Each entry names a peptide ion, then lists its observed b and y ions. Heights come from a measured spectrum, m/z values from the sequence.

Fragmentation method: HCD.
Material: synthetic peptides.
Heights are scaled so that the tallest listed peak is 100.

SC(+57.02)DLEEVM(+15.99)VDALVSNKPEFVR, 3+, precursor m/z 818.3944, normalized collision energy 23
175.119	12	y1
248.070	39	b2
363.097	48	b3
476.181	16	b4
488.764	5	y8++
605.224	14	b5
647.351	7	y5
687.872	13	y12++
734.266	7	b6
810.924	45	y14++
860.459	52	y15++
924.980	88	y16++
952.442	7	b17++
976.521	7	y8
989.501	100	y17++
1046.043	26	y18++
1103.557	98	y19++

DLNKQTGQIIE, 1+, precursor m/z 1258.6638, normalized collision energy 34
148.060	3	y1
229.118	100	b2
261.145	4	y2
343.161	42	b3
471.256	40	b4
599.315	82	b5
660.356	5	y6
700.362	33	b6
757.384	17	b7
788.415	6	y7
885.442	17	b8
916.510	10	y8
998.527	14	b9

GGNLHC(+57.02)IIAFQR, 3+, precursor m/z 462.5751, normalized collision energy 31
115.050	4	b2
175.119	17	y1
225.627	2	y3++
229.093	4	b3
303.178	11	y2
376.679	2	b7++
433.221	3	b8++
450.246	35	y3
479.236	5	b5
521.283	100	y4
522.774	8	y8++
634.367	25	y5
639.267	11	b6
747.451	3	y6
752.351	26	b7
865.435	3	b8
907.482	7	y7

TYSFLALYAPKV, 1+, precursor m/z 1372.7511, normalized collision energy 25
343.234	80	y3
414.271	85	y4
577.334	100	y5
612.303	36	b5
683.340	91	b6
796.424	60	b7
959.487	30	b8
1030.524	46	b9

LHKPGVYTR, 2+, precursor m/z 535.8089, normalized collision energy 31
175.119	6	y1
251.150	60	b2
346.690	1	y6++
379.245	7	b3
410.737	8	y7++
479.267	11	y8++
595.320	3	y5
692.373	100	y6
820.468	37	y7

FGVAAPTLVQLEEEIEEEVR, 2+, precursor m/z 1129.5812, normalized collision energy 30
175.119	50	y1
205.097	17	b2
274.187	17	y2
304.166	75	b3
375.203	42	b4
403.230	14	y3
446.240	22	b5
532.273	20	y4
661.315	25	y5
757.424	25	b8
774.399	16	y6
903.442	33	y7
1032.484	54	y8
1161.527	79	y9
1274.611	68	y10
1402.670	100	y11
1501.738	77	y12
1812.923	91	y15

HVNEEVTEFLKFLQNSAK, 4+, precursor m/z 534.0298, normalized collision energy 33
147.113	16	y1
218.150	4	y2
237.135	31	b2
305.135	2	b5++
305.182	6	y3
351.178	9	b3
405.193	3	b7++
419.225	13	y4
468.269	15	y8++
480.220	57	b4
524.811	11	y9++
547.283	17	y5
598.345	38	y10++
609.263	100	b5
660.367	24	y6
662.867	26	y11++
708.331	24	b6
713.390	58	y12++
762.925	11	y13++
807.436	50	y7
935.531	29	y8
1048.615	7	y9
1195.683	5	y10

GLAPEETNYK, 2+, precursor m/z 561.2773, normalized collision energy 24
147.113	1	y1
171.113	19	b2
242.150	13	b3
310.176	1	y2
339.203	1	b4
392.180	1	y6++
424.219	1	y3
440.706	100	y7++
468.245	1	b5
476.225	32	y8++
525.267	1	y4
532.767	1	y9++
597.288	1	b6
654.309	1	y5
698.336	1	b7
783.352	2	y6
812.378	1	b8
880.405	22	y7
951.442	4	y8
975.442	1	b9

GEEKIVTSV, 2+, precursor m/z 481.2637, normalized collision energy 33
118.086	63	y1
187.071	33	b2
205.118	100	y2
306.166	10	y3
316.114	11	b3
405.234	2	y4
444.209	15	b4
557.293	42	b5
646.413	7	y6
656.361	28	b6
757.409	14	b7
775.456	12	y7
844.441	7	b8

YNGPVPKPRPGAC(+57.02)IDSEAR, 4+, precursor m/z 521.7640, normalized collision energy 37
175.119	8	y1
246.156	20	y2
278.114	3	b2
375.199	3	y3
462.231	27	y4
518.600	3	y14+++
538.245	3	y10++
577.258	17	y5
602.981	3	y17+++
617.838	3	b12++
664.822	40	y12++
690.342	4	y6
697.854	2	b13++
728.870	4	y13++
777.396	100	y14++
826.930	6	y15++
875.457	3	y16++
1075.484	5	y10

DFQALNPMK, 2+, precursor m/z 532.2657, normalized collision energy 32
147.113	20	y1
263.103	32	b2
278.153	9	y2
301.670	1	y5++
337.189	1	y6++
375.206	100	y3
391.161	23	b3
401.218	3	y7++
462.198	15	b4
474.752	1	y8++
489.249	37	y4
575.282	2	b5
602.333	35	y5
673.370	91	y6
801.429	43	y7